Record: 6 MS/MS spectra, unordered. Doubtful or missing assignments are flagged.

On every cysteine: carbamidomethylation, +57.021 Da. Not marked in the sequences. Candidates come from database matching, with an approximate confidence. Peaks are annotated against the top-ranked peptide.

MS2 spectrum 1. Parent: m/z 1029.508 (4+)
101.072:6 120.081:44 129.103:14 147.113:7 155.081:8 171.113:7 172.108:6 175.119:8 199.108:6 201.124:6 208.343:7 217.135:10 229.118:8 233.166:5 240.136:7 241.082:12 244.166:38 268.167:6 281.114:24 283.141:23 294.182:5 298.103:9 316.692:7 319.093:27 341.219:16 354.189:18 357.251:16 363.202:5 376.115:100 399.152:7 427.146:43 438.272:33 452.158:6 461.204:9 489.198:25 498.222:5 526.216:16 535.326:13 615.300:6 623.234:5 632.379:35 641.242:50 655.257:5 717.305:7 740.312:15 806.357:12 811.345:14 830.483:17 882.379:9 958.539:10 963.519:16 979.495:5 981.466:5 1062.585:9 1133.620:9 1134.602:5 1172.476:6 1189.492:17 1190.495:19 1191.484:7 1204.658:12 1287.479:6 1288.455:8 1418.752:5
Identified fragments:
immonium F 120.08
y_2 244.17
y_6 632.38
y_4 438.27
int. PGQ 283.14
b_3-H3PO4 354.19
y_8 830.48
y_3 341.22
y_1-H2O 129.10
y_5 535.33
b_7 806.36
y_10 958.54
y_3^2 171.11
y_1 147.11
b_6-H2O 717.31
y_6^2 316.69
y_5^2 268.17
immonium Q 101.07
int. PPPA 363.20
Proposed peptides:
1. RNT[+79.9663]PSVAPLTS[+79.9663]PFPGQPGIASPPPAGPFQQGAPTPPPPPK with an M+2 precursor	55%
2. RNT[+79.9663]PSVAPLTSPFPGQPGIAS[+79.9663]PPPAGPFQQGAPTPPPPPK with an M+2 precursor	20%
3. RNT[+79.9663]PSVAPLT[+79.9663]SPFPGQPGIASPPPAGPFQQGAPTPPPPPK with an M+2 precursor	10%

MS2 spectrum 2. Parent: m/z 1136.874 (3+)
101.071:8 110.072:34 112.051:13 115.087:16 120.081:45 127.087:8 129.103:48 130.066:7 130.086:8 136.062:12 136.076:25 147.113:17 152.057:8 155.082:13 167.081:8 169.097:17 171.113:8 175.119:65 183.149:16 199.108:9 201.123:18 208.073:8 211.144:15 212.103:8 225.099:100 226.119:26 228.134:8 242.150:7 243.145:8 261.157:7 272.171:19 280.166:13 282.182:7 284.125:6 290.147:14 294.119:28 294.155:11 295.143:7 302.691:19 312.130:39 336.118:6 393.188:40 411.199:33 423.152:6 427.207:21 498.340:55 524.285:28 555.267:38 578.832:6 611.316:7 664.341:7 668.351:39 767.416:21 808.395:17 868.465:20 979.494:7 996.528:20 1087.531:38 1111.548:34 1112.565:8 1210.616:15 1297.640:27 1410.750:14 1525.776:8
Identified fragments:
b_2 225.10
y_1 175.12
b_4-H2O 393.19
y_5 668.35
b_3 312.13
y_4 555.27
y_9 1111.55
immonium H 110.07
b_4 411.20
b_3-H2O 294.12
b_5 524.29
y_11 1297.64
immonium Y 136.08
y_6 767.42
y_3 427.21
y_8 996.53
y_7 868.47
int. IS 201.12
b_9-H3PO4 808.40
y_10 1210.62
y_2 290.15
y_12 1410.75
int. PT 199.11
int. PT-CO 171.11
immonium Q 101.07
y_13 1525.78
b_6 611.32
int. IQ 242.15
y_8-NH3 979.49
b_7-H2O 664.34
int. GYD 336.12
int. SGYD 423.15
Proposed peptides:
1. SHSVISAGS[+79.9663]PTSTVLASGYDLSVDQTVIQHDR with an M+1 precursor	75%
2. SHSVISAGSPTS[+79.9663]TVLASGYDLSVDQTVIQHDR with an M+1 precursor	5%
3. SHSVISAGSPTSTVLAS[+79.9663]GYDLSVDQTVIQHDR with an M+1 precursor	5%
4. SHSVISAGSPTST[+79.9663]VLASGYDLSVDQTVIQHDR with an M+1 precursor	5%

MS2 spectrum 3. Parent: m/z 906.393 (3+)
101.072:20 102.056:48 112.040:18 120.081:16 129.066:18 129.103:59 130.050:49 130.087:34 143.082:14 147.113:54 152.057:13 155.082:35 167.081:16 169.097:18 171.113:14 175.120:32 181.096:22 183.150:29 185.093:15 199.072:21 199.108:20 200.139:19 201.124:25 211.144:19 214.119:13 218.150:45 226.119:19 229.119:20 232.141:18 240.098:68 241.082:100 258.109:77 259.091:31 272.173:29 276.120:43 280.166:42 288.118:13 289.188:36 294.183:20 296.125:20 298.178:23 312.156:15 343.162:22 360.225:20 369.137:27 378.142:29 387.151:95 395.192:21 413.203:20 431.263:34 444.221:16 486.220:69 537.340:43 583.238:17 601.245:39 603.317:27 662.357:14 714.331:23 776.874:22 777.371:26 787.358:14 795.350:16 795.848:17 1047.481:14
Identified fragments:
y_1-H2O 129.10
y_1 147.11
immonium E 102.06
y_2 218.15
y_3 289.19
y_1-NH3 130.09
y_5 431.26
y_7 603.32
y_17-H3PO4^2 iso1 777.37
y_2-NH3 201.12
y_17-H3PO4^2 776.87
b_2-H2O 199.07
immonium Q 101.07
y_4 360.23
y_2-H2O 200.14
y_12 1047.48
Proposed peptides:
1. SEQVDLT[+79.9663]TIPIS[+79.9663]PEGGNTN[+0.9840]GDAAAAK	65%
2. SEQVDLT[+79.9663]TIPIS[+79.9663]PEGGN[+0.9840]TNGDAAAAK	15%

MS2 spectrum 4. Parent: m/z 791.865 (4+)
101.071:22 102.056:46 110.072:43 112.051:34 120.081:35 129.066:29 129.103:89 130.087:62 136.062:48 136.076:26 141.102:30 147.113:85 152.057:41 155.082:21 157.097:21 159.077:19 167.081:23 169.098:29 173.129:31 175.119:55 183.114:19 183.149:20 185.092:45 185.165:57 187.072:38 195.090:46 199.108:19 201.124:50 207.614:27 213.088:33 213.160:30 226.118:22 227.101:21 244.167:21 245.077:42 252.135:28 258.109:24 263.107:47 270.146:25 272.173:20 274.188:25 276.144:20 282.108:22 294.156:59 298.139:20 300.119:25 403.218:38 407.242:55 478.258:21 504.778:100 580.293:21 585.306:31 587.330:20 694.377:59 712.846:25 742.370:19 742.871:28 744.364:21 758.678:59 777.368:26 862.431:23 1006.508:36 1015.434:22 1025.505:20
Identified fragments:
a_2 185.17
y_1 175.12
immonium E 102.06
y_10^2 585.31
b_2 213.16
y_14-H3PO4^2 777.37
y_13-H3PO4^2 712.85
y_2 274.19
y_16-H3PO4^2 862.43
immonium Q 101.07
y_8^2 478.26
Proposed peptides:
1. IVEDPAGEATAGETAVEGT[+79.9663]DVDENGRPQVR with an M+2 precursor	50%

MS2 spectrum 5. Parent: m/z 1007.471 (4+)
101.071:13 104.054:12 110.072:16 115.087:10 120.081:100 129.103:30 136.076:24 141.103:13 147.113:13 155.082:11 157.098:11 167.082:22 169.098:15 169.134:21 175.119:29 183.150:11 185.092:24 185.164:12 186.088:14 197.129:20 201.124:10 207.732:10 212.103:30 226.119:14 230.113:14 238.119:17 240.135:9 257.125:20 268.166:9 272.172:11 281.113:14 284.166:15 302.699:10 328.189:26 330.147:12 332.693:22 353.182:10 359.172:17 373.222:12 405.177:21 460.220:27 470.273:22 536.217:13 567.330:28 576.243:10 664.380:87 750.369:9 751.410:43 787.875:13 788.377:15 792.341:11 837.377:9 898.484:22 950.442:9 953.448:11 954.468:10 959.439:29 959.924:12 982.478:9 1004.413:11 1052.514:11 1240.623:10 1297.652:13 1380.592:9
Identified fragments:
immonium F 120.08
y_6 664.38
y_7 751.41
int. PN 212.10
y_1 175.12
y_5 567.33
int. PS 185.09
immonium Y 136.08
y_8 898.48
b_2-H3PO4 167.08
y_6^2 332.69
y_4 470.27
int. PV-CO 169.13
int. PSYG 405.18
int. PV 197.13
int. AP 169.10
y_5^2 284.17
int. GAT 230.11
y_12 1297.65
int. AP-CO 141.10
immonium M 104.05
y_3 373.22
int. GP 155.08
b_9-H2O 1004.41
b_7 792.34
int. PS-CO 157.10
int. VT 201.12
b_4-H3PO4 353.18
y_11 1240.62
b_13-H2O 1380.59
int. APV 268.17
y_19^2 982.48
Proposed peptides:
1. S[+79.9663]PSVNNLETFGATIPSYGM[+15.9949]PSAPVTNGPNMFSPPPPTR with an M+1 precursor	50%
2. SPS[+79.9663]VNNLETFGATIPSYGM[+15.9949]PSAPVTNGPNMFSPPPPTR with an M+1 precursor	30%

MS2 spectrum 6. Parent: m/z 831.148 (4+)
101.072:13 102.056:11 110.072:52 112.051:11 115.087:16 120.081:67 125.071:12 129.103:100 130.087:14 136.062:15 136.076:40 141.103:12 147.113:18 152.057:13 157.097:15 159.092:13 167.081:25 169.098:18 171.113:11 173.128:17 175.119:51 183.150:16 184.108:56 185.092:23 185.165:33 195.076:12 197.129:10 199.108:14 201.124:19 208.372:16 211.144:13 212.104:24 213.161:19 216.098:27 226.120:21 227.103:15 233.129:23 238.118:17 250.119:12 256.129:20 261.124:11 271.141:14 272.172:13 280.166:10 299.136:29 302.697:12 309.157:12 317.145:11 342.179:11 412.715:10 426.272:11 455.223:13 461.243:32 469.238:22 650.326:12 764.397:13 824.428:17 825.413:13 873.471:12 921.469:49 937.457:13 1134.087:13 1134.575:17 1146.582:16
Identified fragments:
a_2 184.11
immonium H 110.07
y_1 175.12
y_8 921.47
immonium Y 136.08
y_8^2 461.24
b_2 212.10
int. PSA 256.13
y_7 824.43
int. PSA-H2O 238.12
y_10 1146.58
int. AAQ 271.14
immonium Q 101.07
int. PSAAQ 455.22
y_20-H3PO4^2 1134.09
b_3 309.16
b_2-NH3 195.08
int. PSLK 426.27
int. AAQA 342.18
y_7^2 412.72
Proposed peptides:
1. NPPSAAQAAM[+15.9949]PSLKPYHTQS[+79.9663]PQPPHMNVAR with an M+2 precursor	40%
2. NPPSAAQAAM[+15.9949]PS[+79.9663]LKPYHTQSPQPPHMNVAR with an M+2 precursor	10%
3. NPPSAAQAAM[+15.9949]PSLKPYHT[+79.9663]QSPQPPHMNVAR with an M+2 precursor	5%

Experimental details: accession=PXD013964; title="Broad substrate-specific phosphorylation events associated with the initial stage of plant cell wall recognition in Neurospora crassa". Sample species: Neurospora crassa. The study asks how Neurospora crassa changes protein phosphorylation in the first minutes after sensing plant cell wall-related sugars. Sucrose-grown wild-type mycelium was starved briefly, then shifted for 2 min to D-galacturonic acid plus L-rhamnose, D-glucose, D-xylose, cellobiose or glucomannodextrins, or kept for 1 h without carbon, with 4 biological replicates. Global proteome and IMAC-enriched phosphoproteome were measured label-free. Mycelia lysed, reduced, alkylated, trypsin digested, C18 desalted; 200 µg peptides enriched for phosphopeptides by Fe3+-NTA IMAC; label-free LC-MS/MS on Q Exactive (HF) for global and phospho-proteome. Peptides were produced with trypsin as the protease.